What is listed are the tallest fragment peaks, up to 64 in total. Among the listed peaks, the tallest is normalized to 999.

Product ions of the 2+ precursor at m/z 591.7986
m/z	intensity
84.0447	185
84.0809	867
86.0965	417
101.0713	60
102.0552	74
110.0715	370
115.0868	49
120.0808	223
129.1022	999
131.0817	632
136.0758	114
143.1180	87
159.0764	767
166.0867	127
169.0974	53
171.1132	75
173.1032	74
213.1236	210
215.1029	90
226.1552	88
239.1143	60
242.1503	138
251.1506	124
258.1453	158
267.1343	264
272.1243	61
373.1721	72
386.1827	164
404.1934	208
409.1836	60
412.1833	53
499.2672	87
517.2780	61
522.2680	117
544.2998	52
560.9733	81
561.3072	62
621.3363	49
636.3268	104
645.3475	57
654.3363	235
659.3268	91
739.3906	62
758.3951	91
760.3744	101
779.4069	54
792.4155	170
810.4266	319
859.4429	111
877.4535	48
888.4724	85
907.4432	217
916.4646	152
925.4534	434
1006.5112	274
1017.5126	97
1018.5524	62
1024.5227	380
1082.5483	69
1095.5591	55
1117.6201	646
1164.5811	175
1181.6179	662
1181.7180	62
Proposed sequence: SAVDGVHLHTF
ID confidence: high, 99%
Elemental formula: C53H79N15O16
Error: -0.2 ppm
Intensity explained: 55%
Bond coverage: 9 of 10
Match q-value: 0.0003
Protein: E3 ubiquitin-protein ligase TRIM4 (TRIM4, Q9C037)
Residues: 461-471
Organism: Homo sapiens
Precursor neutral mass: 1181.583 Da
Peak assignments:
159.0764,b2
131.0817,a2
925.4534,y8
86.0965,Imm-L/I
1024.5227,y9
110.0715,Imm-H
810.4266,y7
1006.5112,y9-H2O
267.1343,y2
654.3363,y5
120.0808,Imm-F
907.4432,y8-H2O
404.1934,y3
792.4155,y7-H2O
386.1827,y3-H2O
258.1453,b3
916.4646,b9
166.0867,y1
251.1506,internal HL
636.3268,y5-H2O
1017.5126,b10
215.1029,internal VD
143.1180,internal AV-CO
499.2672,y4-H2O
888.4724,a9
171.1132,internal AV
373.1721,b4
517.2780,y4
272.1243,internal VDG
239.1143,internal HT
409.1836,internal DGVH
1095.5591,y10
779.4069,b8
412.1833,b5-H2O

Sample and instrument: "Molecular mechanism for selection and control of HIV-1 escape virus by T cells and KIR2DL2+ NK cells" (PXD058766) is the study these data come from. Species in the dataset: Homo sapiens and Human immunodeficiency virus 1. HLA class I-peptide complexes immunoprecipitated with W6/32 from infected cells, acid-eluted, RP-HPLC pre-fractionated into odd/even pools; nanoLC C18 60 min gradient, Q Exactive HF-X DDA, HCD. Experimental condition: strain: CD4.221-C*12:02; material: B lymphoblastoid cells; treatment: HIV-1 NL4-3 PolV472A infection; genotype: virus Pol V472A mutant; time: 3 days post infection; extract: HLA class I peptides (W6/32 immunoprecipitation); fraction: even fraction pool. These are peptides measured without any protease digest.